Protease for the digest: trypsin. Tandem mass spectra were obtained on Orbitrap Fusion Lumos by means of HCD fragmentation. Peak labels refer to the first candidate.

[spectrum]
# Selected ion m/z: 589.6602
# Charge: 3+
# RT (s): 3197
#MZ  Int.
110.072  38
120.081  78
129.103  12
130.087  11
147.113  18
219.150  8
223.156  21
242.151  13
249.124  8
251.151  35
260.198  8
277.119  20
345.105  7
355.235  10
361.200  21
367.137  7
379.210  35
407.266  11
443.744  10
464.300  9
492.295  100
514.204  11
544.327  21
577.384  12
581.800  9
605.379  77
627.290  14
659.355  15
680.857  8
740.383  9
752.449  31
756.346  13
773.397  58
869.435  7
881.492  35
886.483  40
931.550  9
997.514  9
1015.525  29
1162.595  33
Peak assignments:
ion	m/z
y1+ +K	147.11
y2+ +L	260.20
y3+ +F	407.27
y4+ +H	544.33
y5+ +D	659.36
y6+ +N	773.40
y7+ +I	886.48
y7++	443.74
y8+ +E	1015.53
y9+ +F	1162.60
y9++	581.80
b2+ +HL	251.15
b3+ +Q	379.21
b4+ +L	492.30
b5+ +I	605.38
b6+ +F	752.45
b7+ +E	881.49
b11++	680.86
y1-H2O+	129.10
y1-NH3+	130.09
y8-H2O+	997.51
b3-H2O+	361.20
a2+	223.16
a4+	464.30
a5+	577.38
internal LQ	242.15
internal FE-CO	249.12
internal FE	277.12
internal LQL	355.24
internal NDH	367.14
internal NDHF	514.20
immonium H	110.07
immonium F	120.08
Hits:
1) HLQLIFEINDHFLK: very strong
Modifications: none
Elemental formula: C84H127N21O21
Share of listed intensity explained: 93%
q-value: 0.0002
Stretches of unproven order: H1-L2